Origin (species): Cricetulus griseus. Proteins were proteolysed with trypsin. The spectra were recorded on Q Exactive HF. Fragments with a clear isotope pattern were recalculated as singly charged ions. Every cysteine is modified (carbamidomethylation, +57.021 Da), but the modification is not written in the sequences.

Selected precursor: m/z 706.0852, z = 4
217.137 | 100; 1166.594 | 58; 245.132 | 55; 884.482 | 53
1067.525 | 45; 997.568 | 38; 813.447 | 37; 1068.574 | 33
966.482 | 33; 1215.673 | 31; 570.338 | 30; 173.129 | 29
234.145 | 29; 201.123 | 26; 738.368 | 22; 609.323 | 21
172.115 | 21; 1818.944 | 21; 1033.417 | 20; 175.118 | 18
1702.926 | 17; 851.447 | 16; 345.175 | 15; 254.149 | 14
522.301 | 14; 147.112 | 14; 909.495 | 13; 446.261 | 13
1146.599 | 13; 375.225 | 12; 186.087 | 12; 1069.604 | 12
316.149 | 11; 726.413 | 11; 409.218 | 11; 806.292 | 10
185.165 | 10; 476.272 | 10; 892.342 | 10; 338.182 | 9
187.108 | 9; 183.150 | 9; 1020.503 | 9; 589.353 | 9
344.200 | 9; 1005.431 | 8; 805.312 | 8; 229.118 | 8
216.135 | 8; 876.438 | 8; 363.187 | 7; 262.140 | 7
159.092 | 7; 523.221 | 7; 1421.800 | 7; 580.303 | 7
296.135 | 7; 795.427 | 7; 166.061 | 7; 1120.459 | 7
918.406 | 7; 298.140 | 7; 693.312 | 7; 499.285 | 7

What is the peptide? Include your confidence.
LSDVDRDGM[Oxidation]LDDEEFALASHLIESK
Estimated confidence: 0.98
Other candidates: -

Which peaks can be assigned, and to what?
mz,ion
884.482,y8+
997.568,y9+
813.447,y7+
1215.673,y11+
173.129,a2+
234.145,y2+
201.123,b2+
345.175,y3-H2O+
147.112,y1+
316.149,b3+
726.413,y6+
409.218,LASH internal
476.272,y4+
338.182,SHL internal
589.353,y5+
1005.431,b9+
216.135,y2-H2O+
363.187,y3+
296.135,ASH internal
795.427,y7-H2O+
298.140,b3-H2O+
499.285,y9++